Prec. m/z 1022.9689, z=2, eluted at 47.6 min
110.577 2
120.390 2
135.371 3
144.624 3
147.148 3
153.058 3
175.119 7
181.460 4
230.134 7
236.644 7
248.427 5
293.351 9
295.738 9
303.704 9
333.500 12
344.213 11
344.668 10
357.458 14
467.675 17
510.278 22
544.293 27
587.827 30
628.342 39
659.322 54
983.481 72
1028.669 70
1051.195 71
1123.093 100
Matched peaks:
m/z 175.12: y1 +R
m/z 628.34: y5
m/z 344.21: b1 +(tmt)-N
m/z 544.29: b3 +AE
m/z 659.32: b4 +D
Ranking:
- (tmt)-NAEDC(cam)LY(ph)ELPENIR, 90%
Modified residues: a TMT 6/10/11-plex tag on the N-terminus, carbamidomethylation on C5 and phosphorylation on Y7
Formula: C81[13C]4H135N21[15N]O32PS
Precursor mass error: +2.8 ppm
Taxon: Homo sapiens
Observed mass: 2043.923 Da
Order not fixed by the main ion series: A2-E3, C5-L9, P10-I13

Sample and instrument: The sample originates from Homo sapiens. The study asks how KRAS G12C mutant lung cancer cell lines adapt their signaling after short-term treatment with the covalent KRAS G12C inhibitor ARS-1620. Phosphotyrosine peptides from untreated and treated cell lines were enriched, TMT-multiplexed and profiled to compare signaling between epithelial and mesenchymal subtypes. Conditions of this sample: material: KRAS G12C lung cancer cell lines; genotype: KRAS G12C; extract: phosphotyrosine peptide enrichment (anti-pY-1000 and IMAC). Cleaved with trypsin. Recorded on Q Exactive.